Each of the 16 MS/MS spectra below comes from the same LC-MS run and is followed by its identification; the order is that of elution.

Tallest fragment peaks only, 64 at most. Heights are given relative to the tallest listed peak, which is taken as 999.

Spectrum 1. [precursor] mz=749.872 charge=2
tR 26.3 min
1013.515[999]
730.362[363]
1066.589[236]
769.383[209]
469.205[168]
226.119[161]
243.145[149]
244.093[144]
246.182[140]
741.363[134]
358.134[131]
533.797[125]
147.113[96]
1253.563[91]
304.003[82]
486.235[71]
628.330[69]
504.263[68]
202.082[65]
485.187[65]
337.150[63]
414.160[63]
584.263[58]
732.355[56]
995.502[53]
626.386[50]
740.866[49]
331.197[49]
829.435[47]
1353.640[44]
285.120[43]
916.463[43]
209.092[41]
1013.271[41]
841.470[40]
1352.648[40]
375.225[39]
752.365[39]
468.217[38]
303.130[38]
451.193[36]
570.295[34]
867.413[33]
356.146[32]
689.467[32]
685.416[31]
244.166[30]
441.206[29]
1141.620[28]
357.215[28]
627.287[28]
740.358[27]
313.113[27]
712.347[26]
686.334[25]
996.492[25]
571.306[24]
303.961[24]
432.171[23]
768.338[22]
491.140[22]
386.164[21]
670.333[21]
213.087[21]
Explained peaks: 147.113 = y1 | 243.145 = NK internal | 244.093 = b3 | 246.182 = y2 | 356.146 = PEE internal | 357.215 = y3-H2O | 358.134 = b4 | 375.225 = y3 | 468.217 = b5-H2O | 469.205 = b5-NH3 | 485.187 = PEEE internal | 486.235 = b5 | 504.263 = y4 | 571.306 = y10 2+ | 627.287 = b12 2+ | 628.330 = y11 2+ | 712.347 = y6-H2O | 730.362 = y6 | 740.866 = p-H2O 2+ | 741.363 = p-NH3 2+ | 752.365 = b8-NH3 | 769.383 = b8 | 829.435 = y7 | 916.463 = y8 | 995.502 = y9-H2O | 996.492 = y9-NH3 | 1013.515 = y9 | 1141.620 = y10 | 1253.563 = b12 | 1352.648 = b13
ID: GGENKPSVPEEEVK (99%)

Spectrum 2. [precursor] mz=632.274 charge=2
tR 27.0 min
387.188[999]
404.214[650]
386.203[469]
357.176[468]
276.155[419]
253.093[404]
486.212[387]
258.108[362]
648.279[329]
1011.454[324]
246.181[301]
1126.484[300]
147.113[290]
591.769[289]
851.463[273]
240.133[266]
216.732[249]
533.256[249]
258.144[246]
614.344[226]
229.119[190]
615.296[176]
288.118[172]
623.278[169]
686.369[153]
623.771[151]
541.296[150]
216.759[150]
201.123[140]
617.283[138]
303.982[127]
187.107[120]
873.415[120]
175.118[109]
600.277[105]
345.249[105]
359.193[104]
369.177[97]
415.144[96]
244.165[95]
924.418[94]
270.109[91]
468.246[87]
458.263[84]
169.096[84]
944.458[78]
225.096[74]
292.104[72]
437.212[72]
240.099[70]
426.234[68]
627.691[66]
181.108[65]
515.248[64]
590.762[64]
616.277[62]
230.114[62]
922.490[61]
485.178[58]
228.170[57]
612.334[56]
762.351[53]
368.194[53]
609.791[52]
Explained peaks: 175.118 = y1 | 225.096 = a2 | 253.093 = b2 | 485.178 = b4-H2O | 616.277 = b5 | 623.278 = p-H2O 2+ | 623.771 = p-NH3 2+ | 648.279 = y5 | 924.418 = y7 | 1011.454 = y8 | 1126.484 = y9
ID: HDSYIPC[Carbamidomethyl]SER (99%)

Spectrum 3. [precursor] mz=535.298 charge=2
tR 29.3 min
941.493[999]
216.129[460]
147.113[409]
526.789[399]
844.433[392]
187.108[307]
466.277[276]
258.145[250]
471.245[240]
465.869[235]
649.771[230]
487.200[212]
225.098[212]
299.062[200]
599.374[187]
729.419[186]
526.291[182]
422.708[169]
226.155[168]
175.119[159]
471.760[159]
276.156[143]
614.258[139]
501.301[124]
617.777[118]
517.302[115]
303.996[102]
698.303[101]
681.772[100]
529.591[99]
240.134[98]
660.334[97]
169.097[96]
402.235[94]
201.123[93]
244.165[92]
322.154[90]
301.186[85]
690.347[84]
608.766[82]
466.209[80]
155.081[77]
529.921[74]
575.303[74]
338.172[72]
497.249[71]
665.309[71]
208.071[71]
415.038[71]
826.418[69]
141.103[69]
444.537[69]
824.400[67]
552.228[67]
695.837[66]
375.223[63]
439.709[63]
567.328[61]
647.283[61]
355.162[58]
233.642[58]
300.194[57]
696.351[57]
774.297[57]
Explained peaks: 147.113 = y1 | 226.155 = b2 | 240.134 = VTG-H2O internal | 244.165 = y2 | 258.145 = VTG internal | 301.186 = y3 | 402.235 = y4 | 471.245 = y9 2+ | 501.301 = y5 | 526.291 = p-H2O 2+ | 526.789 = p-NH3 2+ | 729.419 = y7 | 826.418 = b8 | 844.433 = y8 | 941.493 = y9
ID: KPDLDVTGPK (99%)

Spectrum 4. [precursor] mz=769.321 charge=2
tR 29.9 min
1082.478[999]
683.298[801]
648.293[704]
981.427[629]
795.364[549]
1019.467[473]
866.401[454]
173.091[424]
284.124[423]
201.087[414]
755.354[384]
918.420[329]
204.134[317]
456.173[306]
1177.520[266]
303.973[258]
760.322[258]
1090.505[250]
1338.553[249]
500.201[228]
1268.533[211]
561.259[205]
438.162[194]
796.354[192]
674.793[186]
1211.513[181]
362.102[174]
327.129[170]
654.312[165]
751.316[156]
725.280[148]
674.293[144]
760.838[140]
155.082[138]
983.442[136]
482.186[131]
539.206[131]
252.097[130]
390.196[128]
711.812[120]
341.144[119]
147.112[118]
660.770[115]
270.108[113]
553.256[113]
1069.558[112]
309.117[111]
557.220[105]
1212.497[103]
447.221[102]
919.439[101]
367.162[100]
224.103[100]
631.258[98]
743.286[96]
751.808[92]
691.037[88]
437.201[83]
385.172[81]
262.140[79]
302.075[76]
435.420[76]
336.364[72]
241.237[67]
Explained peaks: 147.112 = y1 | 155.082 = GP internal | 204.134 = y2 | 252.097 = b3-H2O | 270.108 = b3 | 284.124 = PGE internal | 309.117 = b4-H2O | 327.129 = b4 | 341.144 = GPGE internal | 385.172 = PGET internal | 438.162 = b5-H2O | 447.221 = y4 | 456.173 = b5 | 500.201 = PGETD internal | 539.206 = b6-H2O | 557.220 = b6 | 561.259 = y5 | 631.258 = y6-NH3 | 648.293 = y6 | 674.293 = y13-H2O 2+ | 674.793 = y13-NH3 2+ | 683.298 = y13 2+ | 711.812 = y14 2+ | 725.280 = b8-H2O | 743.286 = b8 | 760.322 = p-H2O 2+ | 795.364 = y7 | 866.401 = y8 | 981.427 = y9 | 1082.478 = y10 | 1211.513 = y11 | 1268.533 = y12
ID: DGPGETDAFSNNEGK (99%)

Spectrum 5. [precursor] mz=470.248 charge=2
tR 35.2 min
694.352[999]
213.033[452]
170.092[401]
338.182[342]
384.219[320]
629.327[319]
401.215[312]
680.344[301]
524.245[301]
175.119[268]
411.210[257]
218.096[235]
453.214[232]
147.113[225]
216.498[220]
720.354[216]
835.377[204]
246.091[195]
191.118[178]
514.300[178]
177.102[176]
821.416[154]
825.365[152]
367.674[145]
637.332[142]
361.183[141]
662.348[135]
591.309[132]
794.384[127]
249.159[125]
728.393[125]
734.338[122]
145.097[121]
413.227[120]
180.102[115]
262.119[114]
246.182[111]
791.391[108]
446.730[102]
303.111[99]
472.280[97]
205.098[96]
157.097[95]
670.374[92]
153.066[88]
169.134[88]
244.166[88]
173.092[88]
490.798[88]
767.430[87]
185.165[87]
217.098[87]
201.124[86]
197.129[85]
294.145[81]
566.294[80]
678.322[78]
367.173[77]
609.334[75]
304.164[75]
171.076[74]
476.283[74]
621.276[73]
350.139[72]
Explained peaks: 175.119 = y1 | 294.145 = b3-NH3 | 304.164 = y2 | 401.215 = y3 | 413.227 = y7 2+ | 514.300 = y4 | 629.327 = y5 | 728.393 = y6
ID: NPVDLPER (90%)
Likely also present: NMGLYGER/2 at m/z 470.22, with 246.091 = b2 | 303.111 = b3 | 361.183 = y3 | 524.245 = y4 | 637.332 = y5 | 694.352 = y6

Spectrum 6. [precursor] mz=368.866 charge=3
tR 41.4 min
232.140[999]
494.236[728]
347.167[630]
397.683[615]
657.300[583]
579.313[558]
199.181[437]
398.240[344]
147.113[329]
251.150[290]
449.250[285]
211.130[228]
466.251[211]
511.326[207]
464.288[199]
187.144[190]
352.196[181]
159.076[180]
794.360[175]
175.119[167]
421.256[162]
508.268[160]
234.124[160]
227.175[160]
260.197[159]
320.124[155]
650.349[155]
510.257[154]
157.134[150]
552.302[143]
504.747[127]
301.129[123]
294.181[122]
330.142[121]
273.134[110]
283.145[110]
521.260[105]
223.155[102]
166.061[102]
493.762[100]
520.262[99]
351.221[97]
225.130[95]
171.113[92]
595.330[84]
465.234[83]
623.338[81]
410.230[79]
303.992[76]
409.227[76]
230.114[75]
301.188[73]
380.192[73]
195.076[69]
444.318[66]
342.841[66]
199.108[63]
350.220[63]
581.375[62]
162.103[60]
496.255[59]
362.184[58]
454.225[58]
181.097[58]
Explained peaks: 147.113 = y1 | 187.144 = y3 2+ | 230.114 = b2 | 260.197 = y2 | 444.318 = y4 | 493.762 = y8-NH3 2+ | 581.375 = y5
ID: TQMYHALLK (90%)

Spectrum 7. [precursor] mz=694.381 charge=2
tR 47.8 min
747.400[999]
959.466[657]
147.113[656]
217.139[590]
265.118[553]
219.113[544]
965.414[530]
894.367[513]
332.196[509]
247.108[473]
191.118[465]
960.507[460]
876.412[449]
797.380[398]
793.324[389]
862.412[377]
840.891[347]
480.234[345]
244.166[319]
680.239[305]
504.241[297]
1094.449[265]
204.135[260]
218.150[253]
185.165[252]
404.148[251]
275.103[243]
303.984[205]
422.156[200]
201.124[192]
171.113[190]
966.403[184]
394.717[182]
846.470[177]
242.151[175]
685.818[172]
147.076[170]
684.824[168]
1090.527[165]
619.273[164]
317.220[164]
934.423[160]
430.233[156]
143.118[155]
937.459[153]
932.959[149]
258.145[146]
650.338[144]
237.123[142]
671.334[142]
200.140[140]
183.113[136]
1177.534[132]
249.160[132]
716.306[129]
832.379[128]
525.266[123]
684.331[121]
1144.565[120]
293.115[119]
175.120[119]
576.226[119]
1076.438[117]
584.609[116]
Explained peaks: 147.113 = y1 | 204.135 = y2 | 317.220 = y3 | 525.266 = b5-NH3 | 747.400 = y8 | 846.470 = y9 | 960.507 = y10
ID: VSLQNVGSASQIGK (90%)

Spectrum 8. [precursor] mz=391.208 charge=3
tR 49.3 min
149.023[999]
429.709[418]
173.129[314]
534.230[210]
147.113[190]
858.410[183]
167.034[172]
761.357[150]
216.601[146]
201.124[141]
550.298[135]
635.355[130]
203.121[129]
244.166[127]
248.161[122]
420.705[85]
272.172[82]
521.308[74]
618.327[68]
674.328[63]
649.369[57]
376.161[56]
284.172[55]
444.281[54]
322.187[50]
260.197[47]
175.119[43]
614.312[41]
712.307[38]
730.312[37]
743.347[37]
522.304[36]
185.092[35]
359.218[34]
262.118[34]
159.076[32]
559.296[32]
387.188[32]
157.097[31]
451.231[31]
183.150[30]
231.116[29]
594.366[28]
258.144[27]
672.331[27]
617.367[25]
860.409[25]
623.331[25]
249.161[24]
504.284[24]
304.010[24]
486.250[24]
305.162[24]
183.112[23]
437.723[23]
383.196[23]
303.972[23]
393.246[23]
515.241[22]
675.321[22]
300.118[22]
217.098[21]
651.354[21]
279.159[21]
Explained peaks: 147.113 = y1 | 173.129 = a2 | 183.112 = b2-H2O | 201.124 = b2 | 284.172 = y2 | 300.118 = PSD internal | 393.246 = b4-H2O | 420.705 = y7-H2O 2+ | 429.709 = y7 2+ | 486.250 = y8 2+ | 559.296 = y4 | 674.328 = y5 | 712.307 = PSDFQH internal | 743.347 = y6-H2O | 761.357 = y6 | 858.410 = y7
ID: ISLPSDFQHK (99%)

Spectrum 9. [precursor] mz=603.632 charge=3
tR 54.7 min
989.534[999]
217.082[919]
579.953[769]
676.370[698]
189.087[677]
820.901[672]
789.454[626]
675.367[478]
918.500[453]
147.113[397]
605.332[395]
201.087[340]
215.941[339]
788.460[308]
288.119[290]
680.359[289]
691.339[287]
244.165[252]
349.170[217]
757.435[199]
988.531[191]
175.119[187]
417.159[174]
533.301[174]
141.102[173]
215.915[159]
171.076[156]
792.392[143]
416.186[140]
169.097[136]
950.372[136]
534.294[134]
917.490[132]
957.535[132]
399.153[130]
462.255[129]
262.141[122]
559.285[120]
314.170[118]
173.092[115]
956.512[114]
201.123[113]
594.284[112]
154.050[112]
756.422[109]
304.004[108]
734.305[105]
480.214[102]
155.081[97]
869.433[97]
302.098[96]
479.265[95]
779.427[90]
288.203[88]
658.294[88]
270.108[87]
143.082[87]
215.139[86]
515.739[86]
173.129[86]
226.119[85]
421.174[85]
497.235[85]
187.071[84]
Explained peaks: 141.102 = a2 | 147.113 = y1 | 169.097 = b2 | 226.119 = b3 | 515.739 = b9 2+ | 534.294 = y4-H2O | 579.953 = y15 3+ | 605.332 = y5-H2O | 680.359 = y6 | 779.427 = y7 | 792.392 = y13 2+ | 820.901 = y14 2+ | 869.433 = y15 2+
ID: APGFEREDQVGAEYLK (90%)
Likely also present: SEAELAAALSDK/2 at m/z 602.81, with 217.082 = b2 | 262.141 = y2 | 288.119 = b3 | 349.170 = y3 | 417.159 = b4 | 462.255 = y4 | 675.367 = y7 | 917.490 = y9 | 988.531 = y10

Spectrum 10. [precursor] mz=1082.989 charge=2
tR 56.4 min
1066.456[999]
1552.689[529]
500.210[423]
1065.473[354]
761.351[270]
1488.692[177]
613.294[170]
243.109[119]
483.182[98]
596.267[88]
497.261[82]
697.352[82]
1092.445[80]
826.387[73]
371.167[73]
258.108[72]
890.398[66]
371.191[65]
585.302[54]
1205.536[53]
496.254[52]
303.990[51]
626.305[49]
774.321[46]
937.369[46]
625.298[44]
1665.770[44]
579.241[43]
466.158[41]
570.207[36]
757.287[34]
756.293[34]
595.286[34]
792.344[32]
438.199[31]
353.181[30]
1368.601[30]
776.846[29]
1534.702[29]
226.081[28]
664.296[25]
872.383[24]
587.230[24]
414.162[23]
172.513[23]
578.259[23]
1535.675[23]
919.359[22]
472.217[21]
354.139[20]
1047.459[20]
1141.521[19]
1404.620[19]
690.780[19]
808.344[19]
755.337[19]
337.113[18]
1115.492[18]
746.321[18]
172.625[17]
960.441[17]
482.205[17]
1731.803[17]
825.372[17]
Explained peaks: 226.081 = b2-NH3 | 243.109 = b2 | 258.108 = QE internal | 353.181 = QEI-H2O internal | 354.139 = b3-NH3 | 371.167 = b3 | 371.191 = QEI internal | 438.199 = y4 | 472.217 = a4 | 483.182 = b4-NH3 | 500.210 = b4 | 585.302 = a5 | 595.286 = b5-H2O | 596.267 = b5-NH3 | 613.294 = b5 | 664.296 = y6 | 697.352 = y7-CH4SO | 761.351 = y7 | 776.846 = y14 2+ | 872.383 = y8-H2O | 890.398 = y8 | 960.441 = b8 | 1092.445 = y10 | 1205.536 = y11 | 1368.601 = y12 | 1404.620 = b12 | 1488.692 = y14-CH4SO | 1552.689 = y14 | 1665.770 = y15
ID: NQQEIPSYLSDEPPEGSM[Oxidation]K (99%)

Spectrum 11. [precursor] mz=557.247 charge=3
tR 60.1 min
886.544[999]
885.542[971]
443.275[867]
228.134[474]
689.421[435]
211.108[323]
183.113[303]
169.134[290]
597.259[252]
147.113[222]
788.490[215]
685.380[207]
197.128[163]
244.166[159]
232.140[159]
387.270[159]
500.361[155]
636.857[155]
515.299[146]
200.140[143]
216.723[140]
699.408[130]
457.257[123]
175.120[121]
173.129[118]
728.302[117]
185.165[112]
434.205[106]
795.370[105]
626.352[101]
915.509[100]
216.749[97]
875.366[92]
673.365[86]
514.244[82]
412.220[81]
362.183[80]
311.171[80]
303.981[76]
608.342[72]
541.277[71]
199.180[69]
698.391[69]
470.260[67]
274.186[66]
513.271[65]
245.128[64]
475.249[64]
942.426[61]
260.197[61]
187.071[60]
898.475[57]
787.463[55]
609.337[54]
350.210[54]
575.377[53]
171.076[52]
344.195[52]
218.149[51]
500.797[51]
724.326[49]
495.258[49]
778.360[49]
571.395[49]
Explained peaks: 175.120 = y1 | 232.140 = y2 | 434.205 = y4 | 597.259 = y5 | 724.326 = b7 | 728.302 = y6 | 795.370 = b8 | 875.366 = y7 | 942.426 = b9
ID: GHAELDTAFMYSDGR (90%)

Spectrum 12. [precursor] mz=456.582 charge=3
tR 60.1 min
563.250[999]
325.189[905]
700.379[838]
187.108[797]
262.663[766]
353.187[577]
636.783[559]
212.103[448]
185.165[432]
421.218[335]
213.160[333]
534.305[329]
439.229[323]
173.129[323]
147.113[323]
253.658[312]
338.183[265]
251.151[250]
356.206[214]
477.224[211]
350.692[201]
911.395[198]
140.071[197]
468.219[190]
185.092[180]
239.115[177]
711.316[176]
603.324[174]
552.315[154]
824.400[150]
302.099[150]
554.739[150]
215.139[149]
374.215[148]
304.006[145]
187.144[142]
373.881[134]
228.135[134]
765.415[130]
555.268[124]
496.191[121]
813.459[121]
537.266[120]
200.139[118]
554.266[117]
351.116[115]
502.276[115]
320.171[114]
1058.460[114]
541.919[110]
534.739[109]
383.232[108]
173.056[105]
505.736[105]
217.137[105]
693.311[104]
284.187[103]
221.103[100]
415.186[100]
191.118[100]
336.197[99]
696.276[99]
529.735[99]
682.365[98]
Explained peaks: 147.113 = y1 | 350.692 = y6 2+ | 502.276 = y4 | 537.266 = b5-H2O | 603.324 = y5 | 682.365 = y6-H2O | 700.379 = y6 | 765.415 = b7 | 813.459 = y7
ID: ETPNILPTAHFK (90%)

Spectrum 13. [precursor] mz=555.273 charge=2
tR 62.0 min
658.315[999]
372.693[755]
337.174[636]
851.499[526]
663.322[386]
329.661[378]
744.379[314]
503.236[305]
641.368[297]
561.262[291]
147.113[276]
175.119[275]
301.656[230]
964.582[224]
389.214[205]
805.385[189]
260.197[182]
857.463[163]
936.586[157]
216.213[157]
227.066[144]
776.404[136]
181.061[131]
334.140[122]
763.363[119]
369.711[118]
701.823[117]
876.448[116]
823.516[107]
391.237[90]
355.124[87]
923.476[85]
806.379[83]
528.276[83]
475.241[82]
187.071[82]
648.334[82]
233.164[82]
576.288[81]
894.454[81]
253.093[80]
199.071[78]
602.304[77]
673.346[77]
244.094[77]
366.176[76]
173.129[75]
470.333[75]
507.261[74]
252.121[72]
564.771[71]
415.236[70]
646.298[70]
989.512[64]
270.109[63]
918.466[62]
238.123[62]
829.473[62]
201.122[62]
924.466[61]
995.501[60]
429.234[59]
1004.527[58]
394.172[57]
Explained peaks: 175.119 = y1 | 187.071 = b2 | 334.140 = b3 | 475.241 = y3 | 576.288 = y4 | 646.298 = y5-NH3 | 663.322 = y5 | 776.404 = y6 | 923.476 = y7
ID: GEFLSTWNR (90%)
Likely also present: HLDHVAALFPGDVDR/3 at m/z 554.62, with 366.176 = b3 | 389.214 = y3 | 503.236 = b4 | 561.262 = y5 | 602.304 = b5 | 658.315 = y6 | 673.346 = b6 | 744.379 = b7 | 805.385 = y7 | 857.463 = b8 | 918.466 = y8 | 989.512 = y9 | 1004.527 = b9

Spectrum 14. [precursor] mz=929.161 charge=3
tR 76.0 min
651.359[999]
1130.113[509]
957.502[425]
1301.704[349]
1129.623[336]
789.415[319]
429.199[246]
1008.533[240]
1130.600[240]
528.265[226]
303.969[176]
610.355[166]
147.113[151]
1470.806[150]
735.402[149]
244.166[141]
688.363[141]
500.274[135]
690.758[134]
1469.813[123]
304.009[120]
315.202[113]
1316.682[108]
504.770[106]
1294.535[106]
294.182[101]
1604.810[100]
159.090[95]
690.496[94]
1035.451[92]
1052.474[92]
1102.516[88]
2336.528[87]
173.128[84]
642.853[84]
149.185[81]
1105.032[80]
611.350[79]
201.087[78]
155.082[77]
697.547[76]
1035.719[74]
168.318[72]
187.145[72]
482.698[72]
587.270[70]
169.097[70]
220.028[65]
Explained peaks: 147.113 = y1 | 169.097 = PA internal | 201.087 = AE internal | 294.182 = VPP internal | 315.202 = y3 | 429.199 = b4 | 500.274 = a5 | 504.770 = y10 2+ | 528.265 = b5 | 610.355 = y6 | 642.853 = y13-NH3 2+ | 651.359 = y13 2+ | 735.402 = y15 2+ | 1008.533 = y10 | 1301.704 = y13 | 1316.682 = b13 | 1469.813 = y15 | 1470.806 = y15 13C
ID: VAEEVPPPPEGLTPAPPVPEATPPTPAK (90%)

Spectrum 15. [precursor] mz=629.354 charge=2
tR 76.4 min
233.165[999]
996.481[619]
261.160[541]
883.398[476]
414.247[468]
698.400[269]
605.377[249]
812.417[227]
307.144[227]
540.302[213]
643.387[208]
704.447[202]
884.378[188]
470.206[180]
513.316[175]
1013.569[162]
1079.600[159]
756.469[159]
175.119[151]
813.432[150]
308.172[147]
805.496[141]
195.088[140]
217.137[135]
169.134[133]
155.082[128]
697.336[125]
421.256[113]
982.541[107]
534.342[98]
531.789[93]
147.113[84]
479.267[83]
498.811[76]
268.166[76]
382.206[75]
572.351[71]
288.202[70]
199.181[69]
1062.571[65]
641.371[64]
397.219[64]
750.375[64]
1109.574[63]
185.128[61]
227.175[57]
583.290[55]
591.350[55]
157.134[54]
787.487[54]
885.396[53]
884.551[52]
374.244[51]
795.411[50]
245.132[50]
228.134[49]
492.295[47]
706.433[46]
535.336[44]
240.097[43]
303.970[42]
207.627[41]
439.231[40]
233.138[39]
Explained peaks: 175.119 = y1 | 217.137 = a2 | 245.132 = b2 | 572.351 = y5 | 643.387 = y6 | 756.469 = y7 | 1013.569 = y9
ID: LMEQLANLAVR (90%)
Likely also present: GHLLLAVTPGLNGQVPAAR/3 at m/z 628.70, with 195.088 = b2 | 308.172 = b3 | 414.247 = y4 | 421.256 = b4 | 513.316 = y5 | 534.342 = b5 | 605.377 = b6 | 641.371 = y6 | 704.447 = b7 | 805.496 = b8 | 982.541 = y10 | 1079.600 = y11

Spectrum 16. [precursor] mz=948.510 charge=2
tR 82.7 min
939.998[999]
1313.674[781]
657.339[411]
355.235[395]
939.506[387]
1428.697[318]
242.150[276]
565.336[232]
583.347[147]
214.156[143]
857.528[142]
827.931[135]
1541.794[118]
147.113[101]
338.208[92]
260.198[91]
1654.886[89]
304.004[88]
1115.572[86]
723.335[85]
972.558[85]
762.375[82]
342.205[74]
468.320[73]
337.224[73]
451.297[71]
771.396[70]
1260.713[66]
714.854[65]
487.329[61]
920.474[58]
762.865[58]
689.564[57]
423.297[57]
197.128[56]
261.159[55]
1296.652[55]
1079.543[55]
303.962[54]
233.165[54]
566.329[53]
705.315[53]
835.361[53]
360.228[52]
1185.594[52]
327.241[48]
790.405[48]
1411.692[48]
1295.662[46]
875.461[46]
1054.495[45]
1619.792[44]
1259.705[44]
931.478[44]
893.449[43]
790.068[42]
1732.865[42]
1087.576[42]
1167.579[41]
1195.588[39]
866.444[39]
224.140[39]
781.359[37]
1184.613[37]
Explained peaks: 147.113 = y1 | 214.156 = a2 | 224.140 = b2-H2O | 242.150 = b2 | 260.198 = y2 | 327.241 = a3 | 337.224 = b3-H2O | 338.208 = b3-NH3 | 342.205 = LID internal | 355.235 = b3 | 451.297 = b4-NH3 | 468.320 = b4 | 487.329 = y4 | 565.336 = b5-H2O | 566.329 = b5-NH3 | 583.347 = b5 | 657.339 = y11 2+ | 714.854 = y12 2+ | 762.375 = b13 2+ | 771.396 = y13 2+ | 827.931 = y14 2+ | 857.528 = y7 | 866.444 = b15-H2O 2+ | 875.461 = b15 2+ | 939.506 = p-H2O 2+ | 939.998 = p-NH3 2+ | 972.558 = y8 | 1087.576 = y9 | 1295.662 = y11-H2O | 1296.652 = y11-NH3 | 1313.674 = y11 | 1411.692 = y12-NH3 | 1428.697 = y12 | 1541.794 = y13 | 1619.792 = b14-NH3 | 1654.886 = y14 | 1732.865 = b15-NH3
ID: QLLIDPEDDVRDNILK (99%)

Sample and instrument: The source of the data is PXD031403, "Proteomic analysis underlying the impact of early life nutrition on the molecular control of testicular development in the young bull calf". The sample was taken from Bos taurus. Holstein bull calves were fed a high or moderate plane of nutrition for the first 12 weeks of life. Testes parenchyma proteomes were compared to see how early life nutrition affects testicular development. Sample conditions: material: testes parenchyma. The protease used was trypsin. The mass spectrometer used was Q Exactive, with HCD as the fragmentation method.